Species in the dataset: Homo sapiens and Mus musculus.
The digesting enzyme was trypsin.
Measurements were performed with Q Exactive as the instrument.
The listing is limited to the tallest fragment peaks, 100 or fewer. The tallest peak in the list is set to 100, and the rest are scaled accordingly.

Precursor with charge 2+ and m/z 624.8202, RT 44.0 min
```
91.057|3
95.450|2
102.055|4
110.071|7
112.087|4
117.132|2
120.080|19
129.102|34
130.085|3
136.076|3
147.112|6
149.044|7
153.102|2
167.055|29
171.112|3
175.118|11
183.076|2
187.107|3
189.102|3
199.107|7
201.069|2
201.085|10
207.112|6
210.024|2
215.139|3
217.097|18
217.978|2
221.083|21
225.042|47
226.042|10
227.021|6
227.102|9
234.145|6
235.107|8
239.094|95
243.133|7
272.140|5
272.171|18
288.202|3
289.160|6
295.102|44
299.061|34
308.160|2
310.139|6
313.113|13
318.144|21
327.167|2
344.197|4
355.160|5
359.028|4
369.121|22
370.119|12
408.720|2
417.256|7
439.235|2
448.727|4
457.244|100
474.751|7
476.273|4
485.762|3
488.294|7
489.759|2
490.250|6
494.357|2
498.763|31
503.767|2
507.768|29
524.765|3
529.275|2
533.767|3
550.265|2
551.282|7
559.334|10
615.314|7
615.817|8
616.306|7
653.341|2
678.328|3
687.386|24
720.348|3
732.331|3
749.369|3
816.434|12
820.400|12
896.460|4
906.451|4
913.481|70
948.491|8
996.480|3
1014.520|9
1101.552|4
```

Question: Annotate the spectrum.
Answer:
- 102.055: E immonium
- 112.087: R-NH3 immonium
- 120.080: F immonium
- 171.112: int(TP-CO)
- 175.118: y1
- 199.107: int(TP)
- 207.112: a2
- 217.097: b2-H2O
- 227.102: int(PE)
- 235.107: b2
- 289.160: y2
- 308.160: a3
- 318.144: b3-H2O
- 344.197: y6++
- 355.160: int(PEQ)
- 408.720: y7++
- 417.256: y3
- 448.727: y8-NH3++
- 457.244: y8++
- 488.294: y4
- 498.763: y9-H2O++
- 507.768: y9++
- 551.282: y10++
- 559.334: y5
- 615.817: parent-H2O++
- 616.306: parent-NH3++
- 687.386: y6
- 816.434: y7
- 896.460: y8-NH3
- 913.481: y8
- 1014.520: y9
- 1101.552: y10

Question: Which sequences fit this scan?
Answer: FSTPEQAAKNR
Estimated confidence: 99%

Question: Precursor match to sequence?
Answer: Expected m/z 624.8202; deviation 0.0 ppm.

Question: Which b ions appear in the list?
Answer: b2.

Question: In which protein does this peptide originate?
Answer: Heterogeneous nuclear ribonucleoprotein L (HNRNPL, P14866, Homo sapiens), residues 485 to 495 (shared; other genes: 1).

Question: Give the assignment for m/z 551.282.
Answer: m/z 551.282 is due to y10++, that is, the last 10 residues (STPEQAAKNR), charge 2+.